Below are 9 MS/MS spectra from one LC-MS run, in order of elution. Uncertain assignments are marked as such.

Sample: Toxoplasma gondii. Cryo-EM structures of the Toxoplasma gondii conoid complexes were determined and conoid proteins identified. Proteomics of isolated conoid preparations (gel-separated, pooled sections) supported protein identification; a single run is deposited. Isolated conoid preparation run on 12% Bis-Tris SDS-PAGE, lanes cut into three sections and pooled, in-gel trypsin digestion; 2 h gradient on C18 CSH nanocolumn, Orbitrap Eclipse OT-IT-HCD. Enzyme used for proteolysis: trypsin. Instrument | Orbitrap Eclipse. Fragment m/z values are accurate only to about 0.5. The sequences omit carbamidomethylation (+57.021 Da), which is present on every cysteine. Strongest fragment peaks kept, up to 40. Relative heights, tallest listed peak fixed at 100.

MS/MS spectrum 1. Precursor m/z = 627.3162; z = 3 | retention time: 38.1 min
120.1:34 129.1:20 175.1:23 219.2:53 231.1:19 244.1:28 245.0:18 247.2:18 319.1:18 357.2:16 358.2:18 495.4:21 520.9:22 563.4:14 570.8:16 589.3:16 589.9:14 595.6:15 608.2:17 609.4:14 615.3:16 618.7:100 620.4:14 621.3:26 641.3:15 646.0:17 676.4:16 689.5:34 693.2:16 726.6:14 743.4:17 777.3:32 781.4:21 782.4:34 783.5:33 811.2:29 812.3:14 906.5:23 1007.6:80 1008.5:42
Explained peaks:
  689.5 y12++
  811.2 y14++
  621.3 parent-H2O+++
  175.1 y1
  520.9 y9++
  231.1 a2
  743.4 y6
  646.0 y11++
  589.3 y10++ or b5
Best match: EENESLHALLPEREGR at M+1
Match confidence: moderate, 65%
Competing matches: something unlisted - very low, 35%

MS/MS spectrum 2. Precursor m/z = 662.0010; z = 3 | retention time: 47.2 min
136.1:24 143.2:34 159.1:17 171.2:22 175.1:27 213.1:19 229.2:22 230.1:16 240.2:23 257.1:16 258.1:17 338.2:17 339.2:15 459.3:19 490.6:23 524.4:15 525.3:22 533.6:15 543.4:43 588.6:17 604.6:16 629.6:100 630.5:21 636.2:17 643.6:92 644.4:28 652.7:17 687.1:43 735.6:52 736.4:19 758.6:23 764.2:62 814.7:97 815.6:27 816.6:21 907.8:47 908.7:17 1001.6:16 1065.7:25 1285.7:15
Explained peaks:
  629.6 y11++
  814.7 y15++
  764.2 y14++
  735.6 y13++
  907.8 y17++
  543.4 y9++ or y15+++
  687.1 y12++
  143.2 a2
  175.1 y1
  240.2 b3-H2O
  171.2 b2
  525.3 y4
  636.2 y5-H2O
  258.1 b3
Best match: AVSVTGPN[+0.9840]GDFVQGEPRPR
Match confidence: high, 90%
Competing matches: none found

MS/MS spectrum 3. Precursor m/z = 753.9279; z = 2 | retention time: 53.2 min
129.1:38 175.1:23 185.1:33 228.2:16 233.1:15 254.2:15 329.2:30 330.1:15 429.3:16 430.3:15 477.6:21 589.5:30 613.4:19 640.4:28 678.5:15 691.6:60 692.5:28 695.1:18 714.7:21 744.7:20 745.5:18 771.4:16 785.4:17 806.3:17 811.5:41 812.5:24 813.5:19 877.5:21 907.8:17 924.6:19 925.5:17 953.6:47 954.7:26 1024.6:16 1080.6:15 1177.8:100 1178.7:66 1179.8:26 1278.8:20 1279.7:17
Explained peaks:
  1177.8 y10
  1178.7 y10 M+1
  811.5 y6
  589.5 y10++
  329.2 b3
  812.5 y6 M+1
  175.1 y1
  744.7 parent-H2O++
  1278.8 y11
  924.6 y7
  1279.7 y11 M+1
  228.2 b2
  1080.6 y9
  678.5 b7-NH3
Best match: KVTPGVLPQYTFR at M+1
Match confidence: very high, 99%
Competing matches: none found

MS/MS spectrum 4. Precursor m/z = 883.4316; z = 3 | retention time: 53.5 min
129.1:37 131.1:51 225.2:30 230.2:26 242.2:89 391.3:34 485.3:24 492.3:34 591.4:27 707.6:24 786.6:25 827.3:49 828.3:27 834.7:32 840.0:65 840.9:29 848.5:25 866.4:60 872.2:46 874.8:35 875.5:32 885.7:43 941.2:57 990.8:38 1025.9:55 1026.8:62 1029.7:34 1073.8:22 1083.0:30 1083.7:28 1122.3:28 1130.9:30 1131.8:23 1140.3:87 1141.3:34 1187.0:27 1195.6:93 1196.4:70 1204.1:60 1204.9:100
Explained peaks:
  242.2 b2
  1140.3 y21++
  1204.1 y22++
  941.2 y17++
  1025.9 y19++
  827.3 y15++
  990.8 y18++
  492.3 y4
  1029.7 b19++
  391.3 y3
  834.7 b23+++
  225.2 b2-NH3
  1083.0 y20++
  591.4 y5
  786.6 b14++
  848.5 y8
  485.3 b4
  1073.8 y20-H2O++
Best match: LQQDLAVIDHHVN[+0.9840]STQAADVTKDE
Match confidence: high, 90%
Competing matches: LQQDLAVIDHHVNSTQ[+0.9840]AADVTKDE - very low, 10%

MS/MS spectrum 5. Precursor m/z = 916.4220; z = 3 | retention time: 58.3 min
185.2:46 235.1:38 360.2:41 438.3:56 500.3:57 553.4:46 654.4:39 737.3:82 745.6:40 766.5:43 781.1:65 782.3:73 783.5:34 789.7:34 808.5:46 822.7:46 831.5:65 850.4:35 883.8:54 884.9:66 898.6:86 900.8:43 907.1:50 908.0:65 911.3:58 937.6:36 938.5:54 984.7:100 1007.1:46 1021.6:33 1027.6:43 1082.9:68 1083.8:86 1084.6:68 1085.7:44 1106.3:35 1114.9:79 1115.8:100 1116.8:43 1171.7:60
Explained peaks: no ion series assigned
Best match: no confident match

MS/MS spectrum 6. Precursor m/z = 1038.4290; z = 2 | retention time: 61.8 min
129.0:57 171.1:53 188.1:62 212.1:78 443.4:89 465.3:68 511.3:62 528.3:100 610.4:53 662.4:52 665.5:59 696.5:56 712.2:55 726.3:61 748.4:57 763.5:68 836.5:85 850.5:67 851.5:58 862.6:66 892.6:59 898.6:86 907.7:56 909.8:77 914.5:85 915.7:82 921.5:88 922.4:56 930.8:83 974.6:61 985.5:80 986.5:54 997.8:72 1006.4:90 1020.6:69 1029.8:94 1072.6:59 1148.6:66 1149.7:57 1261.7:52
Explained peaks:
  914.5 y7
  930.8 y16++
  985.5 y8
  1148.6 y9
  188.1 a2
  726.3 b7-NH3
  1072.6 b10-H2O
  1149.7 y9 M+1
  986.5 y8 M+1
  610.4 b6-H2O
  662.4 y5
  1261.7 y10
Best match: QSPNSNDALYAHDFEGM[+15.9949]Y at M+1
Match confidence: moderate, 70%
Competing matches: something unlisted - very low, 30%

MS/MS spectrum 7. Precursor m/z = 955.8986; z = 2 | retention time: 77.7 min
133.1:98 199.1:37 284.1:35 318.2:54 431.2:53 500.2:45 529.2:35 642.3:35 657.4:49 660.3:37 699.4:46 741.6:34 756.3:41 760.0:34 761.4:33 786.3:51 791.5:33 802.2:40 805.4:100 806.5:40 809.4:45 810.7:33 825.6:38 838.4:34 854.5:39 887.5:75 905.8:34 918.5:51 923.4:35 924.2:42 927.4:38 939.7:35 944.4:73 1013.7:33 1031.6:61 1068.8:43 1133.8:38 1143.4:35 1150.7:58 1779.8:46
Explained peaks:
  887.5 y8
  944.4 y9
  1031.6 y10
  318.2 b3
  431.2 b4
  1779.8 b18
  500.2 b5-H2O
  809.4 b8
  791.5 b8-H2O
Best match: N[+0.9840]SDLSSGFASGPGEQDDNI
Match confidence: high, 85%
Competing matches: something unlisted - very low, 15%

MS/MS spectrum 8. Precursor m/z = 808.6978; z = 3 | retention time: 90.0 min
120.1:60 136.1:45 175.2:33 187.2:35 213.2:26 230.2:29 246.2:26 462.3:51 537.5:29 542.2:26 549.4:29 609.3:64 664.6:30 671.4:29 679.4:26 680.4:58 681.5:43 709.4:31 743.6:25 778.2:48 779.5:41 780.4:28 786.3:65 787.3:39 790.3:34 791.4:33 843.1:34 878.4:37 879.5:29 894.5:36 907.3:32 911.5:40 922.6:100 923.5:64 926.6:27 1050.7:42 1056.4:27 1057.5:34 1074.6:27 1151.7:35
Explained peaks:
  922.6 y8
  923.5 y8 M+1
  609.3 y5
  120.1 immonium F
  680.4 y6
  462.3 y4
  136.1 immonium Y
  1050.7 y9
  911.5 b9
  1151.7 y10
  187.2 b2-H2O
  1057.5 b10-NH3
  175.2 y1
  1074.6 b10
  246.2 y2
Best match: FGFNSN[+0.9840]GADYAQTQLEAFSEAR
Match confidence: moderate, 70%
Competing matches: FGFN[+0.9840]SNGADYAQTQLEAFSEAR - very low, 15%; something unlisted - very low, 15%

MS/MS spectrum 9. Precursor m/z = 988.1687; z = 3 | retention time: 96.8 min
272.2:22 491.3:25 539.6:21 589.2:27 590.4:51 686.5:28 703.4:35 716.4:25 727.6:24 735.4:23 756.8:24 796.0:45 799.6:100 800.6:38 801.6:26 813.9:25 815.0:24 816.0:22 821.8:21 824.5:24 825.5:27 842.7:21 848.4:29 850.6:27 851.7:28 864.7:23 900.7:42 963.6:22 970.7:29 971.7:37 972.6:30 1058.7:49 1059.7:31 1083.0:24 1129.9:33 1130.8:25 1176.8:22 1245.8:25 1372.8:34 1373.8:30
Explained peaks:
  799.6 y7
  590.4 b5-NH3
  1058.7 y10
  796.0 b14++
  900.7 y8
  971.7 y9
  703.4 b6-NH3
  1372.8 y14
  1129.9 y11
  1059.7 y10 M+1
  1373.8 y14 M+1
  1130.8 y11 M+1
  491.3 b4-NH3
  1083.0 b21++
  824.5 b15++
  272.2 y2
Best match: QHNQVIMLNVDANLGADASATPALFVPR
Match confidence: high, 90%
Competing matches: none found